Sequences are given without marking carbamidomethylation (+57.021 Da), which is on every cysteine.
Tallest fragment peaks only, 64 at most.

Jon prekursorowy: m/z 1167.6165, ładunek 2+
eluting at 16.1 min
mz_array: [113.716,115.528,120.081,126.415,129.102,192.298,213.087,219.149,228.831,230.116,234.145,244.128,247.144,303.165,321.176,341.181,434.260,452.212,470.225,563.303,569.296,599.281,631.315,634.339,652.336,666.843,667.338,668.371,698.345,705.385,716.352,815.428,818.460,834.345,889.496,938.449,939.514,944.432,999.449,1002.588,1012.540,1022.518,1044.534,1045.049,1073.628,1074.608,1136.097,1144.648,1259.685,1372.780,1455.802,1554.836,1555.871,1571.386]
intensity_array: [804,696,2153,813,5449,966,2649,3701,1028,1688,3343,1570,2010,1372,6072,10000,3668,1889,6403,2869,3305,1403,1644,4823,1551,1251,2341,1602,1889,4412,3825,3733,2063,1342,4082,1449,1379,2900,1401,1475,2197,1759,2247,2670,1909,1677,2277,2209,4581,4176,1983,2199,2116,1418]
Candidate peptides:
1. VFPDKEVM[Oxidation]LDAALALAAEISSK, probability 0.99
Elemental formula: C104H172N24O34S; Bond coverage: 16 of 21; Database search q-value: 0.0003; Stretches of unproven order: V1-F2, P3-E6, S21-K22
Labelled peaks: 341.181 int. PDK; 470.225 int. PDKE; 321.176 y3; 129.102 y1-H2O; 634.339 y6; 1259.685 y13; 705.385 y7; 1372.780 y14; 889.496 y9; 716.352 b6; 815.428 b7; 219.149 a2; 434.260 y4; 234.145 y2; 569.296 int. PDKEV; 563.303 y5; 213.087 int. PD; 1044.534 y20^2; 1144.648 y12; 120.081 F immonium; 818.460 y8; 247.144 b2; 1455.802 y15-CH4SO; 1073.628 y11; 698.345 b6-H2O; 631.315 b11^2; 244.128 int. DK; 1002.588 y10; 303.165 y3-H2O

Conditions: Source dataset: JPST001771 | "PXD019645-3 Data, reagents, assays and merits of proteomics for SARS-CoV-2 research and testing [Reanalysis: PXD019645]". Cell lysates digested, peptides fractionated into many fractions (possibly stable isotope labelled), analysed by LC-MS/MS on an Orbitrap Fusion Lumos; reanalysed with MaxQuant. Sample details: material: cells. Protease for the digest: trypsin. The experiment used Orbitrap Fusion Lumos as its mass spectrometer.